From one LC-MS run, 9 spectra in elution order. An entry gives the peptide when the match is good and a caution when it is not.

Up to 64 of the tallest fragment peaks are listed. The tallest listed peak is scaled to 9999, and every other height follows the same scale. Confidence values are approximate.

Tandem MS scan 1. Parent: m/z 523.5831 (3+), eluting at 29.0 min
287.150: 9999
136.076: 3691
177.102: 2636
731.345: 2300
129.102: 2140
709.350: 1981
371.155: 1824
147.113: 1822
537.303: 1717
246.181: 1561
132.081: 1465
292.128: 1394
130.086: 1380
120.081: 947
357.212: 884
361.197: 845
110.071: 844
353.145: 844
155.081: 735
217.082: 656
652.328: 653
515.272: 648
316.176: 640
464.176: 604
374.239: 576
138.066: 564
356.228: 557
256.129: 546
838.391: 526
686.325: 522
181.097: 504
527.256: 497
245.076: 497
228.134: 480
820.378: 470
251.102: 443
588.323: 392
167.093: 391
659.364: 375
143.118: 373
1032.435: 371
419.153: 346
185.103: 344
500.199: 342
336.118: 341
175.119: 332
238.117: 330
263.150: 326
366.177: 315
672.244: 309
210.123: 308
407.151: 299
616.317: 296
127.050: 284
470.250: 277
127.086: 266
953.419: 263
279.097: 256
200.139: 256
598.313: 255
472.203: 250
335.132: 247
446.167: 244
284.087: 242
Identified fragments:
y1 +K 147.11
y2 +V 246.18
y3 +Q 374.24
y4 +Y 537.30
y5 +D 652.33
y6 +G 709.35
y7 +E 838.39
y8 +D 953.42
b2 +[Carbamidomethyl]-FR 361.20
b4 +PG 515.27
b5 +T 616.32
b6 +D 731.35
b6^2 366.18
b9 +EGD 1032.44
y1-18 129.10
y1-17 130.09
y3-18 356.23
y3-17 357.21
y7-18 820.38
b5-18 598.31
a1 177.10
a5 588.32
internal PG-28 127.09
internal PG 155.08
internal QV-28 200.14
internal TD 217.08
internal QV 228.13
internal PGT-18 238.12
internal DE 245.08
internal DY-28 251.10
internal PGT 256.13
internal DY 279.10
internal YQ 292.13
internal GDY 336.12
internal PGTD 371.16
internal GDYQ 464.18
internal PGTDE 500.20
imm(F) 120.08
imm(Y) 136.08
Top candidate: [Carbamidomethyl]-FRPGTDEGDYQVK
Estimated confidence: leaning

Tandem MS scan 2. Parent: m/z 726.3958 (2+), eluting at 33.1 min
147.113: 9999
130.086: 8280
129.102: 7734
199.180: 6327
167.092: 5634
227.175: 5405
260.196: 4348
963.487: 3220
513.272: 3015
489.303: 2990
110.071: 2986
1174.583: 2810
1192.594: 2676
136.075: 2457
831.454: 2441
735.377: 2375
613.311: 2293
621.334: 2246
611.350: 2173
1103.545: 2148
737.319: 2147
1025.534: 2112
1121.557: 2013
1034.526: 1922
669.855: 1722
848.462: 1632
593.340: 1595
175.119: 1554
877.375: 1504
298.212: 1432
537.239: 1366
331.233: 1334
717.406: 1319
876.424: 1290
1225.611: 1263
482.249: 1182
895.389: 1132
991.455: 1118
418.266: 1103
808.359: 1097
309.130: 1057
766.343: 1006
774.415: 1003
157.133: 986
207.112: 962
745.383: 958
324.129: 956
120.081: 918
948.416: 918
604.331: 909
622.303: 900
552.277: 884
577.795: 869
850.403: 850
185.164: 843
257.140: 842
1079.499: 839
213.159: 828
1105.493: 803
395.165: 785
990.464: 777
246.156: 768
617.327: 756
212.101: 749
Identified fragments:
y1 +K 147.11
y2 +I 260.20
y3 +A 331.23
y4 +S 418.27
y5 +A 489.30
y6 +D 604.33
y7 +L 717.41
y8 +N 831.45
y9 +H[Carbamidomethyl] 1025.53
y9^2 513.27
y10^2 +E 577.80
y11 +A 1225.61
y11^2 613.31
y12^2 +L 669.86
b2 +LL 227.18
b3 +A 298.21
b5 +EH[Carbamidomethyl] 621.33
b6 +N 735.38
b7 +L 848.46
b8 +D 963.49
b8^2 482.25
b9 +A 1034.53
b10 +S 1121.56
b11 +A 1192.59
y1-18 129.10
y1-17 130.09
b10-18 1103.55
b10-18^2 552.28
b11-18 1174.58
a2 199.18
a5 593.34
internal H[Carbamidomethyl]N 309.13
internal EH[Carbamidomethyl] 324.13
internal AEH[Carbamidomethyl] 395.17
internal H[Carbamidomethyl]NLD 537.24
imm(H) 110.07
Top candidate: LLAEH[Carbamidomethyl]NLDASAIK
Estimated confidence: leaning

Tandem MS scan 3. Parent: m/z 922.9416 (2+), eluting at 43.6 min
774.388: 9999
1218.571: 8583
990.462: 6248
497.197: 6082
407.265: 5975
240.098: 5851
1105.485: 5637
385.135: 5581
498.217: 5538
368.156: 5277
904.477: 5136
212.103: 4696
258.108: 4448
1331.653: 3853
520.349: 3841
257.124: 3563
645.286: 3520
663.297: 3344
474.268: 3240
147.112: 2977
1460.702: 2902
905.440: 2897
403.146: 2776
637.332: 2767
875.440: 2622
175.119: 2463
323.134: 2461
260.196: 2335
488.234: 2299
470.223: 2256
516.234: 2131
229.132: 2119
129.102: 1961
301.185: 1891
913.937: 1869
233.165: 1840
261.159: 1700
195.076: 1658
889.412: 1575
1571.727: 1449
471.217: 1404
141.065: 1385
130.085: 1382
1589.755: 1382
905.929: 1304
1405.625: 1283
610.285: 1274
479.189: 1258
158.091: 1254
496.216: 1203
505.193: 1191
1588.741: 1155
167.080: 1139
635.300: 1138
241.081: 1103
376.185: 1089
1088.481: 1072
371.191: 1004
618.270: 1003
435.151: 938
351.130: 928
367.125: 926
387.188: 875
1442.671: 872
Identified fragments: nothing assigned
Top candidate: no reliable match

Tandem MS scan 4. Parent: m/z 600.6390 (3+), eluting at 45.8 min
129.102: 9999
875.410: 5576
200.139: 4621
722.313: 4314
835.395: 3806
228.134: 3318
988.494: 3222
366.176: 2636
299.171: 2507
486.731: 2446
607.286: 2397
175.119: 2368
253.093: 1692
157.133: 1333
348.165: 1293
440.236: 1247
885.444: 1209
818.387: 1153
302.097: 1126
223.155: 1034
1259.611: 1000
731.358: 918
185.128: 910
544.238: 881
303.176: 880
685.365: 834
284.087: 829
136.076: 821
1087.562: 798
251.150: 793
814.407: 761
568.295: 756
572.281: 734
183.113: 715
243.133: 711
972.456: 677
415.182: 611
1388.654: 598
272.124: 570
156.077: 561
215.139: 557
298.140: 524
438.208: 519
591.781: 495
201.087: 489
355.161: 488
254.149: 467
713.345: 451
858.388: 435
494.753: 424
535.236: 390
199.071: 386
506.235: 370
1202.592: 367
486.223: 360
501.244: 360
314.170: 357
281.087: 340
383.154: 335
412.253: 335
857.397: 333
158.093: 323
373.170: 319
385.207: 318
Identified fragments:
y1 +R 175.12
y3 +GA 303.18
y4 +H 440.24
y5 +Q 568.30
y6 +Y 731.36
y7 +S 818.39
y8 +G 875.41
y8^2 438.21
y9 +L 988.49
y9^2 494.75
y10 +V 1087.56
y11 +D 1202.59
y12 +G 1259.61
y13 +E 1388.65
b2 +[Carbamidomethyl]-VA 228.13
b3 +A 299.17
b4 +L 412.25
b7 +EGD 713.35
y1-17 158.09
y8-18 857.40
y8-17 858.39
a1 129.10
a2 200.14
internal AL-28 157.13
internal AL 185.13
internal LE-28 215.14
internal LE 243.13
internal GDV 272.12
internal EGD-18 284.09
internal EGD 302.10
internal ALE 314.17
internal AALE 385.21
internal LEGD 415.18
imm(Y) 136.08
Top candidate: [Carbamidomethyl]-VAALEGDVLGSYQHGAR
Estimated confidence: leaning

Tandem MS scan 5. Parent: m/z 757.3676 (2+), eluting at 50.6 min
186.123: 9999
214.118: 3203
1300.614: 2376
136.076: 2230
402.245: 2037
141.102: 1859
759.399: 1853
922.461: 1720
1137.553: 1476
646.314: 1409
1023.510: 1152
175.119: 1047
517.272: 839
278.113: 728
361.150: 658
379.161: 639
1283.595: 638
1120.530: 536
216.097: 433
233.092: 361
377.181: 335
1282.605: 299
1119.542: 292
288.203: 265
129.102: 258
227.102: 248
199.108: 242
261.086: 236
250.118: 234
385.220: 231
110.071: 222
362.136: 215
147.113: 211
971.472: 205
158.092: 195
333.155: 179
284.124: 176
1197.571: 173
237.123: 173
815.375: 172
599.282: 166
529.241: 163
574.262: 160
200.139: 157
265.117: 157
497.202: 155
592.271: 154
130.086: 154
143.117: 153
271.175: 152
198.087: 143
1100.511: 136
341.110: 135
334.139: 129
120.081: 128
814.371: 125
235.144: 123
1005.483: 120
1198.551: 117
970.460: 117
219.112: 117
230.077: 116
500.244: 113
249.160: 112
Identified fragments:
y1 +R 175.12
y2 +L 288.20
y3 +N 402.25
y4 +D 517.27
y5 +E 646.31
y6 +I 759.40
y7 +Y 922.46
y8 +T 1023.51
y9 +N 1137.55
y10 +Y 1300.61
b2 +[Carbamidomethyl]-GV 214.12
b3 +Y 377.18
b5 +NT 592.27
y1-17 158.09
y2-17 271.18
y3-17 385.22
y4-17 500.24
y9-18 1119.54
y9-17 1120.53
y10-18 1282.61
y10-17 1283.60
b5-18 574.26
a2 186.12
internal NT-18 198.09
internal NT 216.10
internal DN 230.08
internal TY-28 237.12
internal YN-28 250.12
internal TY 265.12
internal YN 278.11
internal YNT-18 361.15
internal YNT 379.16
imm(Y) 136.08
Top candidate: [Carbamidomethyl]-GVYNTYIEDNLR
Estimated confidence: leaning

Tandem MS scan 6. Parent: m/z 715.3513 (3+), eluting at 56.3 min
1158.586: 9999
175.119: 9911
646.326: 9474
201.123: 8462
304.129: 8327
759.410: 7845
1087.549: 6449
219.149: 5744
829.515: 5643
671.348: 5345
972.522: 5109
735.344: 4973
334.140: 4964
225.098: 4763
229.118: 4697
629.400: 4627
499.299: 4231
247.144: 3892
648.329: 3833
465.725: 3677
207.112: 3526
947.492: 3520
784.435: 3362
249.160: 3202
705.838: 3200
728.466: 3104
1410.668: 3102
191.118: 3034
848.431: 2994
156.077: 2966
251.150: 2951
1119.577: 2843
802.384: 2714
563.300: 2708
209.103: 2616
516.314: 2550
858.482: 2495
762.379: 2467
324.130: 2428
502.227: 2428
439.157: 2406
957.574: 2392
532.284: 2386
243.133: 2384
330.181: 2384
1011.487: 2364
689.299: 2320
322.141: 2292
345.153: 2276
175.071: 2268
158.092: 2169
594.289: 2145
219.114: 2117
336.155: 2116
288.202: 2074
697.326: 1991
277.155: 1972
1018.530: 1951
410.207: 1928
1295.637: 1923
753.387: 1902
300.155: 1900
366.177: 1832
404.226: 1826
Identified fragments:
y1 +R 175.12
y3 +QT 404.23
y4 +Q 532.28
y5 +N 646.33
y6 +I 759.41
y7 +V 858.48
y8 +N 972.52
y9 +D 1087.55
y10 +A 1158.59
y11 +H 1295.64
y11^2 648.33
y12 +N[Deamidated] 1410.67
y12^2 705.84
y13^2 +L 762.38
b2 +SS 175.07
b3 +F 322.14
y1-17 158.09
y12-17^2 697.33
b3-18 304.13
internal ADI 300.16
internal N[Deamidated]HA 324.13
internal FAD 334.14
internal LN[Deamidated]H 366.18
internal N[Deamidated]HAD 439.16
Top candidate: SSFADILN[Deamidated]HADNVINQQTR
Estimated confidence: confident
Mods: deamidation on N8 | Elemental formula: C90H142N28O33 | Error: +1.2 ppm

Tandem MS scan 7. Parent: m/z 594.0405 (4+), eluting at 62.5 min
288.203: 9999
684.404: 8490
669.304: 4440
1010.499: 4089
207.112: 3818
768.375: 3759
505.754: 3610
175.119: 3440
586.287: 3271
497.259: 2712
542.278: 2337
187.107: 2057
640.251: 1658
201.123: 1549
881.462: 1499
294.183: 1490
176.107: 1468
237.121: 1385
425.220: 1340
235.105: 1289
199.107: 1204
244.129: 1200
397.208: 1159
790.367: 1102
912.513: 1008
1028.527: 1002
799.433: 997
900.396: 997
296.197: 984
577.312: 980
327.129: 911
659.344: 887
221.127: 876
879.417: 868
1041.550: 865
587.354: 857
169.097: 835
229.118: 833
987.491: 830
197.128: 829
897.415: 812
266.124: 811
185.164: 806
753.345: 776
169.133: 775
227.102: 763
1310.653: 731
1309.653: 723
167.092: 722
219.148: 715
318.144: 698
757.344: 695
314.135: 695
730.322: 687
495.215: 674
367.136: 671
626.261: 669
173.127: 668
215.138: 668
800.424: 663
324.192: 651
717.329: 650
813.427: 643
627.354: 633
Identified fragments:
y1 +R 175.12
y2 +L 288.20
y5 +ALD 587.35
y5^2 294.18
y6 +P 684.40
y7 +D 799.43
y8 +L 912.51
y9 +E 1041.55
y11 +MH 1309.65
b2 +VS 187.11
y15-17^2 879.42
b2-18 169.10
internal NDH 367.14
internal LDPA 397.21
y11 iso1 1310.65
Top candidate: VSFTYNDHVMHELDPALDLR selected as M+1
Estimated confidence: fairly confident
Mods: none | Elemental formula: C105H158N28O33S

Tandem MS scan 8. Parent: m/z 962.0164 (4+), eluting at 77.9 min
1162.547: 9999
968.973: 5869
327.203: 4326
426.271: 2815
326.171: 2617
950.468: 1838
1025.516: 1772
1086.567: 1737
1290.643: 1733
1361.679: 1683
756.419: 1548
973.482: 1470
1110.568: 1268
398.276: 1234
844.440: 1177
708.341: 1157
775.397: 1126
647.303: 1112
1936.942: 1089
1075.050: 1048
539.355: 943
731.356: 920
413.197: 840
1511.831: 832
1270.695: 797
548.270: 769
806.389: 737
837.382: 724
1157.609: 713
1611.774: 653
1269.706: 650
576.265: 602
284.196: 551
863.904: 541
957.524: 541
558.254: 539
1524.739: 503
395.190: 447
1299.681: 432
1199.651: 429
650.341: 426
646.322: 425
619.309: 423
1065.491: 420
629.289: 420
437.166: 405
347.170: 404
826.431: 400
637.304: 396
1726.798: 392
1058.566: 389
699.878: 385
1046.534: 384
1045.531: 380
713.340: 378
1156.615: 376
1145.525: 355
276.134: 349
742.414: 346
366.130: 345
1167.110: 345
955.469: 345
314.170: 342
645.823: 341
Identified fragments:
y5 637.30
y6 +A 708.34
y7 +E 837.38
y8 +I 950.47
y9 +D 1065.49
y10 +P 1162.55
y11 +K 1290.64
y11^2 645.82
y12 +A 1361.68
y13 +Y 1524.74
y14 +S 1611.77
y14^2 806.39
y15 +D 1726.80
y15^2 863.90
y17 +PL 1936.94
y17^2 968.97
y17^3 646.32
y18^2 +L 1025.52
y19^2 +V 1075.05
y20^2 +A 1110.57
y21^2 +I 1167.11
b3 +VIN 327.20
b4 +V 426.27
b5 +I 539.36
b11 1156.62
b12 +L 1269.71
b14 +LE 1511.83
b14^2 756.42
y10-17 1145.53
a4 398.28
internal IAV 284.20
internal EIA 314.17
internal PLD 326.17
internal DSY 366.13
internal DSYA 437.17
internal PLDSY 576.27
internal PLDSYA 647.30
b11 iso1 1157.61
Top candidate: VINVIN[Deamidated]GKTDTLLEIAVLPLDSYAKPDIEANYQGR selected as M+1
Estimated confidence: fairly confident
Mods: deamidation on N6 | Elemental formula: C172H279N43O56

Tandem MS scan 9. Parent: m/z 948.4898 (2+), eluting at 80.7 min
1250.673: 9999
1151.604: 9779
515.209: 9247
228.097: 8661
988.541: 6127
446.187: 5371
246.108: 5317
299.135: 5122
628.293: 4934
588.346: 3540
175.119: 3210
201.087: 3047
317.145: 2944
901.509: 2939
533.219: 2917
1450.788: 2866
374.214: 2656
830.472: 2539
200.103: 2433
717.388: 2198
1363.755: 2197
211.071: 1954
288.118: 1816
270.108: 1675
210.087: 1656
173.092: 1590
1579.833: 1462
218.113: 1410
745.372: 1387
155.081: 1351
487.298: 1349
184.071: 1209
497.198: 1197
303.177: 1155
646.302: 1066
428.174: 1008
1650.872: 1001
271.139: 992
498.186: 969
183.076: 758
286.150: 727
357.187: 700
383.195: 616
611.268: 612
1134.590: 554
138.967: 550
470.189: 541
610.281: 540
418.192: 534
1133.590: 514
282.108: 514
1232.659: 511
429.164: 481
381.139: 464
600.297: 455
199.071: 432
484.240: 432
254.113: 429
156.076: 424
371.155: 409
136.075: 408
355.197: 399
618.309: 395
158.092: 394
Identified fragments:
y1 +R 175.12
y2 +Q 303.18
y3 +A 374.21
y4 +L 487.30
y5 +T 588.35
y6 +E 717.39
y7 +L 830.47
y8 +A 901.51
y9 +S 988.54
y10 +Y 1151.60
y11 +V 1250.67
y12 +I 1363.76
y13 +S 1450.79
y14 +E 1579.83
y15 +A 1650.87
b2 +[Carbamidomethyl]-ST 246.11
b3 +A 317.15
b4 +E 446.19
b5 +S 533.22
b6 +I 646.30
b7 +V 745.37
y1-17 158.09
y2-17 286.15
y3-17 357.19
y10-18 1133.59
y11-18 1232.66
b2-18 228.10
b3-18 299.14
b4-18 428.17
b5-18 515.21
b6-18 628.29
a2 218.11
a4 418.19
a6 618.31
internal TA-18 155.08
internal TA 173.09
internal AE-18 183.08
internal AQ 200.10
internal AE 201.09
internal AES-18 270.11
internal AES 288.12
imm(Y) 136.08
y10-18 iso1 1134.59
Top candidate: [Carbamidomethyl]-STAESIVYSALETLAQR
Estimated confidence: leaning

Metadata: Material from Escherichia coli was analysed. Enzyme: trypsin. Tandem mass spectra were obtained on Q Exactive by means of HCD fragmentation.